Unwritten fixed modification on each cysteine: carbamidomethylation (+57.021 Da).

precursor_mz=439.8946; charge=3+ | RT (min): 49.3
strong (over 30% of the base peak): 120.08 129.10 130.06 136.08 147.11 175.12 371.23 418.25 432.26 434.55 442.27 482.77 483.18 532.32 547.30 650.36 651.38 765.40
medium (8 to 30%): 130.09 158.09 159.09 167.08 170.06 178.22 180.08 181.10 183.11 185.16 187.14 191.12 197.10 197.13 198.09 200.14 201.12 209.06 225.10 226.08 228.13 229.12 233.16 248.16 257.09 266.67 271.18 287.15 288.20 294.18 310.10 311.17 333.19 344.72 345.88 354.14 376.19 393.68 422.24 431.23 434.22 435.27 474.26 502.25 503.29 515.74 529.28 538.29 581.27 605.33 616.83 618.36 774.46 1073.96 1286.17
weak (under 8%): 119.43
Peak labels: 175.12: y1 +R | 288.20: y2 +I | 435.27: y3 +F | 532.32: y4 +P | 266.67: y4++ | 344.72: y5++ +R | 418.25: y6++ +F | 482.77: y7++ +E | 538.29: y8++ +E[Dehydrated] | 354.14: b3 +QNE[Dehydrated] | 483.18: b4 +E | 393.68: b6++ +FR | 515.74: b8++ +PF | 158.09: y1-NH3 | 271.18: y2-NH3 | 529.28: y8-H2O++ | 225.10: b2-H2O | 226.08: b2-NH3 | 434.22: p-NH3+++ | 120.08: immonium F | 434.55: p-NH3+++ 13C
Best hit: QNE[Dehydrated]EFRPFIR
Match confidence: high
Other candidates: -
Formula: C60H88N18O16 | Error: -0.5 ppm | Share of listed intensity explained: 40% | Bonds covered: 8 of 9 | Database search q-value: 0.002 | Protein: Protein RER1 (RER1, O15258) | Organism: Homo sapiens | Measured neutral mass: 1316.662 Da

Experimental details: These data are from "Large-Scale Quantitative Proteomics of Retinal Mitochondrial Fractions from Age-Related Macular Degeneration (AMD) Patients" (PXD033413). organism=Homo sapiens. Proteolysis was carried out with trypsin. Measurements were performed with Orbitrap Fusion Lumos as the instrument.